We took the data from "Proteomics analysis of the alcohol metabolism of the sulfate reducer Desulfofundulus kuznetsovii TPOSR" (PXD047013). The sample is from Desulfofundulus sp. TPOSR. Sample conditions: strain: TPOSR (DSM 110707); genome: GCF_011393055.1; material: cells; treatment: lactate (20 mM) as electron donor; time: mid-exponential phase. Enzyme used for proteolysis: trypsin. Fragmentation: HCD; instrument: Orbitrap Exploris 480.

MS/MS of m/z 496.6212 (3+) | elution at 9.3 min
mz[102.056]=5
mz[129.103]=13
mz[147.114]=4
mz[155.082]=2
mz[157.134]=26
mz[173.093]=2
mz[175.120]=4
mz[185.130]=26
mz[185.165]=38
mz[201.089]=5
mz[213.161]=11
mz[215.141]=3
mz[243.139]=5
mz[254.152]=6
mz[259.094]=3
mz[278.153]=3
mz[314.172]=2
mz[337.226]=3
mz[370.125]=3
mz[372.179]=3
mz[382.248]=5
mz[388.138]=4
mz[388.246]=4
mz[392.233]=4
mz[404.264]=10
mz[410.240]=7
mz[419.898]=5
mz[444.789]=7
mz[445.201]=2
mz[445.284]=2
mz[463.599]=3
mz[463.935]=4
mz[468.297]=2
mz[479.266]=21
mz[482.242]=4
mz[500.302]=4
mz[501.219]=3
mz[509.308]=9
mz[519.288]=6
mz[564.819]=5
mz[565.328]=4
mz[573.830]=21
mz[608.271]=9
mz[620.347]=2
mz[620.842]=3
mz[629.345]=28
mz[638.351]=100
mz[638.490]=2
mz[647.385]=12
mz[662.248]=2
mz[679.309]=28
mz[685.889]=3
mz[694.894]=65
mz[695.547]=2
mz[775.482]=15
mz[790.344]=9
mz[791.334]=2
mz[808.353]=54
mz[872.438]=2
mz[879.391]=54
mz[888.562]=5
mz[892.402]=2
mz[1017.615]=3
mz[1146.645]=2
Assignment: VLEEEIKKDKTR, 99%
Share of listed intensity explained: 54% | Cleavages seen: 10 of 11 | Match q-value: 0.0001 | Protein: Ribonuclease G (SAMN02745219_01481, A0A1M6FIM5) | Precursor neutral mass: 1486.842 Da
Marked peaks:
- 102.056: imm. E
- 175.120: y1
- 185.165: a2
- 213.161: b2
- 259.094: int(EE)
- 370.125: int(EEE-H2O)
- 372.179: int(LEE)
- 388.138: int(EEE)
- 388.246: y6++
- 404.264: y3
- 444.789: y7++
- 463.599: y11+++
- 463.935: y11+++ isotope
- 500.302: y8-H2O++
- 501.219: int(LEEE)
- 509.308: y8++
- 519.288: y4
- 564.819: y9-H2O++
- 573.830: y9++
- 629.345: y10-H2O++
- 638.351: y10++
- 647.385: y5
- 685.889: y11-H2O++
- 694.894: y11++
- 775.482: y6
- 888.562: y7
- 1017.615: y8
- 1146.645: y9